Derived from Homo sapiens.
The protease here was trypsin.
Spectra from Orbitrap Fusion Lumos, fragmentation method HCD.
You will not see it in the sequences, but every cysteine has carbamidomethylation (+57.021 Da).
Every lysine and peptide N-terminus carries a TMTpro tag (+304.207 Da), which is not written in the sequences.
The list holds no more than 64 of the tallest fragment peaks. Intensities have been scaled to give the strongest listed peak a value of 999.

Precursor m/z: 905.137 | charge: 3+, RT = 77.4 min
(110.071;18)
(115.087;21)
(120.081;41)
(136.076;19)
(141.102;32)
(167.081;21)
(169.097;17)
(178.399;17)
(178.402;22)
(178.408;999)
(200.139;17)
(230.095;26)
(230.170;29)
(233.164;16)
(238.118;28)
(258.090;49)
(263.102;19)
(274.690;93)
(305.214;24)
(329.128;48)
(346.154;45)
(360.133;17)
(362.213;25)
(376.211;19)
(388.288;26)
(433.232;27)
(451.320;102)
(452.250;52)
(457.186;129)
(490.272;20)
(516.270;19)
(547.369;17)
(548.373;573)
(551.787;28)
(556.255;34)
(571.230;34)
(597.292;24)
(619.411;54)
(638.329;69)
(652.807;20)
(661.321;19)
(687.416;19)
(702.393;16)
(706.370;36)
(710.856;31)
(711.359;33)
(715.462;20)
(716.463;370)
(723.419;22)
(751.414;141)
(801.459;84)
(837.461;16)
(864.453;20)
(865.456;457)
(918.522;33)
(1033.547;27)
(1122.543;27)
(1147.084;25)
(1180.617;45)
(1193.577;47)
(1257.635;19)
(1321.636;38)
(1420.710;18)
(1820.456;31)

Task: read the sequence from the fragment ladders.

Precursor m/z 905.137, charge 3+, neutral mass 2712.389 Da.

Stepping through the y ions from the C-terminus, beginning from water plus a proton (19.018):
y1 451.320: +432.302 = K(+304.21)
y2 548.373: +97.053 = P
y3 619.411: +71.038 = A
y4 716.463: +97.052 = P
y6 918.522: +202.059 = a gap that fits A + M, or D + S (order open)
y7 1033.547: +115.025 = D
y8 1180.617: +147.070 = F
Intact peptide (MH+) less the final y ion: 1532.78 = an unassigned stretch

For the b series, read from the N-terminus and start from a proton (1.007):
b1 452.250: +451.243 = M(+15.99) with the terminal +304.21
b2 638.329: +186.079 = W
b3 751.414: +113.085 = L/I
b4 865.456: +114.042 = N
b6 1122.543: +257.087 = a gap that fits C(+57.02) + P, or E + Q (order open)
b7 1193.577: +71.034 = A
b8 1321.636: +128.059 = Q
b9 1420.710: +99.074 = V

Across the two ladders, b 1420.710 to the complement of y 1180.617: 113.08 = L/I

So far the sequence reads M(+15.99)WLN[257.087]AQVLFD[202.059]PAPK, with masses in place of the unread parts. L = Leu or Ile.

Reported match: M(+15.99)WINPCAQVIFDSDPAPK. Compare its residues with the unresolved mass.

Gap 257.087 -> PC(+57.02) (257.083)
Gap 202.059 -> SD (202.059)
Its calculated mass is 2712.390 Da, and the precursor gives 2712.389.

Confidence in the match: 99%
Ion assignments:
- F immonium, 120.081
- internal PA-CO, 141.102
- internal PA, 169.097
- internal PC-CO, 230.095
- internal PC, 258.090
- internal FD, 263.102
- y2++, 274.690
- cleaved tag, 305.214
- internal PCA, 329.128
- internal CAQ, 360.133
- y1, 451.320
- b1, 452.250
- internal PCAQ, 457.186
- y2, 548.373
- internal PCAQV, 556.255
- y3, 619.411
- b2, 638.329
- b3-CH4SO, 687.416
- y4, 716.463
- a3, 723.419
- b3, 751.414
- b4-CH4SO, 801.459
- a4, 837.461
- b4, 865.456
- y6, 918.522
- y7, 1033.547
- b6, 1122.543
- y8, 1180.617
- b7, 1193.577
- b8-CH4SO, 1257.635
- b8, 1321.636
- b9, 1420.710